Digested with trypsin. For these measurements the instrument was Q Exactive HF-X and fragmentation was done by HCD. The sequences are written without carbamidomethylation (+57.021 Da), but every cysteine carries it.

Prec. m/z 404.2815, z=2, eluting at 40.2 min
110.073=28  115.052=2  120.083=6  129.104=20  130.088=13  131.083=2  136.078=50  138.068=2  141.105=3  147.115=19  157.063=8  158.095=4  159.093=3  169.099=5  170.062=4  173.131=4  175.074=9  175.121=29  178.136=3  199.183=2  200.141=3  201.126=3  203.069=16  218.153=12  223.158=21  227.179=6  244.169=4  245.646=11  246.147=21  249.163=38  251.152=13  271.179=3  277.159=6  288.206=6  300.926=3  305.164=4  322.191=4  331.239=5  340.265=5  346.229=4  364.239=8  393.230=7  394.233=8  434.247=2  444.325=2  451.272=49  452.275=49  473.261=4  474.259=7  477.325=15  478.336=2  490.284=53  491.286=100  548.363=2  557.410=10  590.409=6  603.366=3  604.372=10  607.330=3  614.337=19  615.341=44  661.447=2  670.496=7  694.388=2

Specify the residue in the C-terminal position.
Lysine (K)

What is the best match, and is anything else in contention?
1. HILLLAK: 0.99

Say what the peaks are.
y1 (147.115), y2 (218.153), y3 (331.239), y4 (444.325), y5 (557.410), y6 (670.496), b2 (251.152), b3 (364.239), b4 (477.325), b5 (590.409), b6 (661.447), y1-H2O (129.104), y1-NH3 (130.088), y2-H2O (200.141), y2-NH3 (201.126), b3-H2O (346.229), a2 (223.158), ILL internal (340.265), imm. H (110.073)

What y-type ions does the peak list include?
y1, y2, y3, y4, y5 and y6.